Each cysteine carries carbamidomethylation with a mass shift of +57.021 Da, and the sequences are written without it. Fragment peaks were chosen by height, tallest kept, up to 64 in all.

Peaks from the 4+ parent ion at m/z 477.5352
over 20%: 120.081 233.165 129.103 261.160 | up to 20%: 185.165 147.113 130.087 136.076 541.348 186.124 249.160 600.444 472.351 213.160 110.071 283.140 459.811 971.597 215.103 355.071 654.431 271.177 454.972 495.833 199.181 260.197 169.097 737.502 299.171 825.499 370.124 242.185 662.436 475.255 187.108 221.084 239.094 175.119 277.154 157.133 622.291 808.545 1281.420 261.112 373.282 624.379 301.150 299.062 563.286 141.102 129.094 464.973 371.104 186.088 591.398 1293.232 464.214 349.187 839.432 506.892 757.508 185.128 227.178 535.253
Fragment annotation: 147.113 y1 +K, 260.197 y2 +L, 373.282 y3 +L, 472.351 y4 +V, 600.444 y5 +K, 737.502 y6 +H, 808.545 y7 +A, 971.597 y8 +Y, 624.379 y10^2 +YI, 261.160 b2 +FL, 475.255 b4 +VD, 129.103 y1-H2O, 130.087 y1-NH3, 242.185 y2-H2O, 233.165 a2, 185.165 LV-CO internal, 186.124 GK internal, 187.108 VD-CO internal, 213.160 LV internal, 215.103 VD internal, 249.160 YI-CO internal, 277.154 YI internal, 301.150 DGK internal, 349.187 GKY internal, 464.214 DGKY internal, 110.071 immonium H, 120.081 immonium F, 136.076 immonium Y
Proposed peptide: FLVDGKYIYAHKVLLK (very high)
Modifications: none; Formula: C94H147N21O21; Precursor error: +1.9 ppm; Intensity explained: 79%; Bonds covered: 11 of 15; Protein match: RCC1 and BTB domain-containing protein 2 (RCBTB2, O95199); Location: 398-413; Organism: Homo sapiens; Precursor neutral mass: 1906.112 Da; Order not fixed by the main ion series: F1-L2, V3-D4, G5-K6, Y7-I8

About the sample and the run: The sample was taken from Homo sapiens. Proteolysis: trypsin. Fragmentation: HCD.